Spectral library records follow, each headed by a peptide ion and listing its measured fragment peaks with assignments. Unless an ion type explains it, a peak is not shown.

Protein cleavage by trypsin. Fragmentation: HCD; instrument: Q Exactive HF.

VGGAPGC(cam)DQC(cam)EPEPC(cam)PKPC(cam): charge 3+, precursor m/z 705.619
157.097 8 b2
179.049 4 y1
186.087 4 GGA internal
199.107 14 EP-CO internal
209.092 4 EP-H2O internal
214.118 36 b3
226.154 31 PK internal
227.102 30 EP internal
257.159 25 a4
258.090 13 y2-H2O
276.099 40 y2
285.155 22 b4
379.668 36 y6^2
386.184 6 y3-H2O
418.138 3 QC(cam)E internal
430.136 16 PGC(cam)D internal
483.237 17 y4-H2O
492.710 8 y8^2
501.246 42 y4
558.195 14 PGC(cam)DQ internal
599.255 4 b7
758.329 100 y6
842.342 10 b9
915.838 7 y15^2
916.334 8 y15^2 isotope
984.423 60 y8
1002.362 8 b10
1131.415 17 b11
1357.517 6 b13
Chance of being right: 99%

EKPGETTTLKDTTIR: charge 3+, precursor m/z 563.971
155.081 2 PG internal
175.118 8 y1
240.133 34 b2-H2O
284.123 4 PGE internal
288.200 2 y2
367.210 3 y6^2
385.168 4 PGET internal
478.259 12 y13^3
490.296 10 y4
557.967 9 prec-H2O^3
575.323 5 y10^2
605.323 15 y5
668.360 12 y12^2
707.876 10 y13-H2O^2
716.883 100 y13^2
733.419 12 y6
846.495 6 y7
947.543 7 y8
1048.592 6 y9
1149.629 5 y10
1335.685 2 y12
Chance of being right: 99%